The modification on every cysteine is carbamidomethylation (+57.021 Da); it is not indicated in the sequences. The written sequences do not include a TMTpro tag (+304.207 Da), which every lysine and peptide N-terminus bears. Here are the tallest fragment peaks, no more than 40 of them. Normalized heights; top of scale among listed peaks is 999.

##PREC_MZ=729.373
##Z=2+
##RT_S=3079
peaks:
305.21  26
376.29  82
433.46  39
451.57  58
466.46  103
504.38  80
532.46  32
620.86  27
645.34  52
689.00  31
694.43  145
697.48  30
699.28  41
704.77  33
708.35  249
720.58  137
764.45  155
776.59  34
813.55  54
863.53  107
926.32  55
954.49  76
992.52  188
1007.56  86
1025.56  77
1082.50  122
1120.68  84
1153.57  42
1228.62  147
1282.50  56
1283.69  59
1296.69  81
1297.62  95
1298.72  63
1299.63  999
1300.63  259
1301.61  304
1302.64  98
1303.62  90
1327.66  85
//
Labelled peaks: [(466.46, "y3+ +QYR"), (694.43, "y5+ +VE"), (954.49, "y7+ +ME"), (1082.50, "y8+ +Q"), (376.29, "b1+ +A"), (504.38, "b2+ +Q"), (764.45, "b4+ +ME"), (863.53, "b5+ +V"), (992.52, "b6+ +E"), (1120.68, "b7+ +Q"), (1283.69, "b8+ +Y"), (720.58, "parent-H2O++")]
Best candidate: AQMEVEQYR (confidence 0.99)
PTMs: only the fixed ones
Backbone bonds with an ion: 7 of 8
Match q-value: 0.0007
Protein's organism: Mus musculus

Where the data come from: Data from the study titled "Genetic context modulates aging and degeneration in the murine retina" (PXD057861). Sample organism: Mus musculus. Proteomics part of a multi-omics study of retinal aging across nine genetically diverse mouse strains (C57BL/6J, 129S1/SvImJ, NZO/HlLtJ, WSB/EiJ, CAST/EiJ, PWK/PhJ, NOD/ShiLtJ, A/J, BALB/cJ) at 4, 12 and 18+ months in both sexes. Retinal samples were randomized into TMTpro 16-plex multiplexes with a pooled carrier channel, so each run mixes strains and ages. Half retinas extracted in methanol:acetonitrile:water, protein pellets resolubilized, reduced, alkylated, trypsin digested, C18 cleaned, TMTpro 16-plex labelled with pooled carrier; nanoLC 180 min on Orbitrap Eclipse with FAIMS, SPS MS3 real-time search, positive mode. enzyme=trypsin. Data were collected with CID fragmentation on Orbitrap Eclipse. Fragment tolerance: 0.5 m/z.